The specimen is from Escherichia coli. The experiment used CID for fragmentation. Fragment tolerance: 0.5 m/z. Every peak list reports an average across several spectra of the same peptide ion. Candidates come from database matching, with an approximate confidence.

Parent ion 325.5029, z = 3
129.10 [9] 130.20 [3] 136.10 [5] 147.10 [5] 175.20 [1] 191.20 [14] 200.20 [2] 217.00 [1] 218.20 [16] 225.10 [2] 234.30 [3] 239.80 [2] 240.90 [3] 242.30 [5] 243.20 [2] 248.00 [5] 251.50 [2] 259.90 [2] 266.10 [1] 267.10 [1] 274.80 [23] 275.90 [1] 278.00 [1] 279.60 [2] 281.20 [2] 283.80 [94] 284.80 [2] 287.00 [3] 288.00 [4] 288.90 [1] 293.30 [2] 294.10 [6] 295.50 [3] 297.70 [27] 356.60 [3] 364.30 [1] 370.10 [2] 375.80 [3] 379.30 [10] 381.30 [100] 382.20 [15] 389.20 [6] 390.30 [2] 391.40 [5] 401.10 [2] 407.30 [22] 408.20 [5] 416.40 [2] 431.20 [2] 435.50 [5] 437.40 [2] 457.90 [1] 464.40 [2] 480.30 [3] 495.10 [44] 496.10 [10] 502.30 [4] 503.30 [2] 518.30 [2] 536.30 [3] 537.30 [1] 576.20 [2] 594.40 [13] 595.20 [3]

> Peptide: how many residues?
Length: 8 residues.

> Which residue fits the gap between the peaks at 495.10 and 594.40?
Difference 99.30, in line with valine (V) (residue mass 99.07).

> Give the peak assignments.
147.10: y1 +K
218.20: y2 +A
381.30: y3 +Y
191.20: y3++
480.30: y4 +V
240.90: y4++
495.10: b4
594.40: b5 +V
297.70: b5++
379.30: b6++ +Y
129.10: y1-H2O
136.10: imm. Y
382.20: y3 13C
496.10: b4 13C

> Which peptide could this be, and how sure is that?
LHDEVYAK
How sure: 0.99

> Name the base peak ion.
m/z 381.30 corresponds to y3, i.e. the last 3 residues (YAK), charge 1+.

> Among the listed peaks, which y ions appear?
y1, y2, y3 and y4.

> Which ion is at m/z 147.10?
m/z 147.10 is identified as y1, representing the last residue (K), charge 1+.

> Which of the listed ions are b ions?
b4, b5 and b6.